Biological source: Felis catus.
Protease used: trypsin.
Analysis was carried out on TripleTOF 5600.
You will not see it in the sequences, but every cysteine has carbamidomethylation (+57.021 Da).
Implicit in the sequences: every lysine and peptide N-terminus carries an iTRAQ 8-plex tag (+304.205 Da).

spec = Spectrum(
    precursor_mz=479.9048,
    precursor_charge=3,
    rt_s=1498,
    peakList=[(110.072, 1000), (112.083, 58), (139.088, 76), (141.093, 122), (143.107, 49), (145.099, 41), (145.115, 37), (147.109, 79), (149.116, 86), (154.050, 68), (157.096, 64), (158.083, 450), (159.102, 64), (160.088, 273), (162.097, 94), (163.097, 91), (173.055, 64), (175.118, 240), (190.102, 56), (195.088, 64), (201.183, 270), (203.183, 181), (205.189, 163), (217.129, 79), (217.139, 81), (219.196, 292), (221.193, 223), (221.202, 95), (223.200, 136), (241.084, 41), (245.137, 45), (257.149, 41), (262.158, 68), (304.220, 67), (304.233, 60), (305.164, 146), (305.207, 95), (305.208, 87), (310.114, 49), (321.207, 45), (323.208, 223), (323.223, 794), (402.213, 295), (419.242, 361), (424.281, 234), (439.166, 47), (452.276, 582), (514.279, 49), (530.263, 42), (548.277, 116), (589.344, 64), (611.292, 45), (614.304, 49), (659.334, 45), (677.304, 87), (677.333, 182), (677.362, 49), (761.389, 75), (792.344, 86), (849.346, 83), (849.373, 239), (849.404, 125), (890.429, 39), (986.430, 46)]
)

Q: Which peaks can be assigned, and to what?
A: 110.072 = imm. H, 452.276 = b1, 419.242 = y3, 402.213 = y3-NH3, 175.118 = y1, 849.373 = y7, 424.281 = a1, 677.333 = y5, 305.164 = y2-NH3, 548.277 = y4, 792.344 = y6, 761.389 = b4, 589.344 = b2, 195.088 = internal-HG, 173.055 = internal-GD, 310.114 = internal-HGD, 986.430 = y8, 530.263 = y4-H2O, 890.429 = b5

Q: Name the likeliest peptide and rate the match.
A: {"FHGDEEPFR": "99%"}